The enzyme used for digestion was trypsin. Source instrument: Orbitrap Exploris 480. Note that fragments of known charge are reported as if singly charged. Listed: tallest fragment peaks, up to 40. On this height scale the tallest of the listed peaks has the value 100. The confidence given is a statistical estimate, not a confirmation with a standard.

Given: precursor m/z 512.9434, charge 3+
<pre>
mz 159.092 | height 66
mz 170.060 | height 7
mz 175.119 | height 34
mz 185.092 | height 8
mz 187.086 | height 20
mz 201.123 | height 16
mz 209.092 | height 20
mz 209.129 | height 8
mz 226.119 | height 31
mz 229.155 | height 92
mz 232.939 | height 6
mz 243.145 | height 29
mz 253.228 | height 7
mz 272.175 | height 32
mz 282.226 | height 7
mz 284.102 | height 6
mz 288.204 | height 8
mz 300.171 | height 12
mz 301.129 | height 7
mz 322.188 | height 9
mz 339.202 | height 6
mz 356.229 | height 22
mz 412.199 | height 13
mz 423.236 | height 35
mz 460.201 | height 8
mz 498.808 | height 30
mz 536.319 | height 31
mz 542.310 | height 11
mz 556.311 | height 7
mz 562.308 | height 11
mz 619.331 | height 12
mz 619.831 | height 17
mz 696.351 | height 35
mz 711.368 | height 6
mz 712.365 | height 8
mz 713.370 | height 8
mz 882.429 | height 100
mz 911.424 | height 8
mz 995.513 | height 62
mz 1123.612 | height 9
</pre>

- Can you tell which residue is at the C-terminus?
  Arginine, symbol R.

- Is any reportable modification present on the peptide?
  Yes; carbamidomethylation on C7.

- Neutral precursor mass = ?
  Mass (neutral) 1535.808 Da, computed as (m/z − 1.00728) × 3.

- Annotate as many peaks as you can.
  y6+ 882.429, imm(W) 159.092, y7+ 995.513, y5+ 696.351, y3+ 423.236, y1+ 175.119, a2+ 272.175, y4+ 536.319, internal NK 243.145, internal NKI 356.229, y9++ M+1 619.831, b2+ 300.171, y9++ 619.331, b4+ 542.310, y8++ 562.308, y2+ 322.188, y8+ 1123.612, internal IWC(cam) 460.201, y10++ 712.365, internal WN 301.129

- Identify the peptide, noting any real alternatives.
  LWNKIWC(cam)ITFR - 99%

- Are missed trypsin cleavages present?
  Missed sites: 1, after K4.

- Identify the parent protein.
  Serine-protein kinase ATM (ATM, Q13315), residues 483 to 493.

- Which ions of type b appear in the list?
  b2 and b4.